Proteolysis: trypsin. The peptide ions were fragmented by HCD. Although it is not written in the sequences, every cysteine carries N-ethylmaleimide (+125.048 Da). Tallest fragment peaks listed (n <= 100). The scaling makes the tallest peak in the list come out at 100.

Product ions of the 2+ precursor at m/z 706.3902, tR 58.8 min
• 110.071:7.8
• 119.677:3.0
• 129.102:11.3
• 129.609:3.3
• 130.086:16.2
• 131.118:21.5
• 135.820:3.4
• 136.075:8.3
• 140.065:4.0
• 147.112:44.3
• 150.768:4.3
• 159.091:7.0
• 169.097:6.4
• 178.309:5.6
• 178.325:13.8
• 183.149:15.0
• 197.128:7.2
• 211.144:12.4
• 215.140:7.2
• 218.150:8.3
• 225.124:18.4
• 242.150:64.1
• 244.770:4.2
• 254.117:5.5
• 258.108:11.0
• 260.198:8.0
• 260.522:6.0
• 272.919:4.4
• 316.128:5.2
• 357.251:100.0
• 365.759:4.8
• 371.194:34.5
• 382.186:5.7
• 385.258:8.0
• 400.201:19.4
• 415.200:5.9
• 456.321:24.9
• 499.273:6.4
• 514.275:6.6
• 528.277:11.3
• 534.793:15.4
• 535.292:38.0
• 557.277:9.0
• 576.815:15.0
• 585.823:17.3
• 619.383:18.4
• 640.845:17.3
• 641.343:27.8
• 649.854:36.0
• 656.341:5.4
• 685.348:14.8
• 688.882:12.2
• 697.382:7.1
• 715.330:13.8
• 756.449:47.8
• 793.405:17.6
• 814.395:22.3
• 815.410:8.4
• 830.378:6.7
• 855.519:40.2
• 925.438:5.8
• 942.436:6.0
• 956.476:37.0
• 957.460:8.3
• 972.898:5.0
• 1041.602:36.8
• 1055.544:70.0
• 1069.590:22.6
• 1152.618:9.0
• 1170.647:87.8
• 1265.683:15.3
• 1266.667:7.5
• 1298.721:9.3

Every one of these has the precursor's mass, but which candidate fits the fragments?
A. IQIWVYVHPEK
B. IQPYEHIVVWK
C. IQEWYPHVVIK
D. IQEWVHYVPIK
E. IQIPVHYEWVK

Answer: D
Ion matches (b and y): 6 for A, 6 for B, 11 for C, 20 for D and 6 for E.

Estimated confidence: confident, 99%
Peak labels: 110.07 H immonium, 129.10 y1-H2O, 130.09 y1-NH3, 136.08 Y immonium, 147.11 y1, 159.09 W immonium, 183.15 internal-PI-CO, 197.13 internal-VP, 211.14 internal-PI, 225.12 b2-NH3, 242.15 b2, 258.11 internal-QE, 260.20 y2, 357.25 y3, 371.19 b3, 400.20 internal-VHY, 415.20 internal-EWV, 456.32 y4, 499.27 internal-VHYV, 528.28 b8++, 557.28 b4, 576.82 y9-H2O++, 585.82 y9++, 619.38 y5, 640.85 y10-H2O++, 641.34 y10-NH3++, 649.85 y10++, 656.34 b5, 697.38 precursor-H2O++, 756.45 y6, 793.41 b6, 855.52 y7, 956.48 b7, 1041.60 y8, 1055.54 b8, 1152.62 y9-H2O, 1170.65 y9, 1265.68 b10, 1298.72 y10